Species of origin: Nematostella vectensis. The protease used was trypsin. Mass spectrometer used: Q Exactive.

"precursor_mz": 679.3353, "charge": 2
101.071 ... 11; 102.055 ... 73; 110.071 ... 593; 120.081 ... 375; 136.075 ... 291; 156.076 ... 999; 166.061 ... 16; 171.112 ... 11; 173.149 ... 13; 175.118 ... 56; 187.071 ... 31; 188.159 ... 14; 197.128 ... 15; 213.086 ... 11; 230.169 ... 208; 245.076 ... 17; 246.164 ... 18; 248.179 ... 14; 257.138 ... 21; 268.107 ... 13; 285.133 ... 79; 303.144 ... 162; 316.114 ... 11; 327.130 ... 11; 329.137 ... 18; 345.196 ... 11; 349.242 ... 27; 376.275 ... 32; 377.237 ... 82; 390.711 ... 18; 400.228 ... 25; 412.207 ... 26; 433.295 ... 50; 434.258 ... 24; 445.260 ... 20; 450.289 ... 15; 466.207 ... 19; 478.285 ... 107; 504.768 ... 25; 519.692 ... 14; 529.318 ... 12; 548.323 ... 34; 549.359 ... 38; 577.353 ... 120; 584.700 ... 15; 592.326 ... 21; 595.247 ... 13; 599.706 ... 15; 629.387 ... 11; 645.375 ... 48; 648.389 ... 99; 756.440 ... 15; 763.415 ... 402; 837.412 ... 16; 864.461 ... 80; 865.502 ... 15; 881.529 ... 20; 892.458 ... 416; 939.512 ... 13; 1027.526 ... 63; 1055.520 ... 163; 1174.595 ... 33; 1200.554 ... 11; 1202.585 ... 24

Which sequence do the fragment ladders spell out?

A precursor at m/z 679.3353 with charge 2+ means a neutral mass of 1356.656 Da.

Starting from water plus a proton (19.018), the y series reads from the C-terminus:
y1 156.076: +137.058 = H
y2 303.144: +147.068 = F
y3 466.207: +163.063 = Y
y4 595.247: +129.040 = E
MH+ minus the last y ion: 762.42 = a gap, not read here

From the N-terminus, the b series, with one proton (1.007) as its origin:
b1 377.237: +376.230 = F with the terminal +229.16
b2 478.285: +101.048 = T
b3 577.353: +99.068 = V
b4 648.389: +71.036 = A
b5 763.415: +115.026 = D
b6 892.458: +129.043 = E
b7 1055.520: +163.062 = Y
b8 1202.585: +147.065 = F
From the final b ion to the full peptide (MH+, water subtracted): 137.07 = H

Sequence matched: (+229.16)-FTVADEYFH (theoretical mass 1356.655 Da).

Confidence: 0.99
Identified fragments:
102.055,imm(E)
110.071,imm(H)
120.081,imm(F)
136.075,imm(Y)
156.076,y1
171.112,internal-VA
187.071,internal-AD
230.169,intact tag
245.076,internal-DE
285.133,y2-H2O
303.144,y2
316.114,internal-ADE
349.242,a1
377.237,b1
450.289,a2
466.207,y3
478.285,b2
549.359,a3
577.353,b3
595.247,y4
648.389,b4
763.415,b5
864.461,a6
892.458,b6
1027.526,a7
1055.520,b7
1174.595,a8
1202.585,b8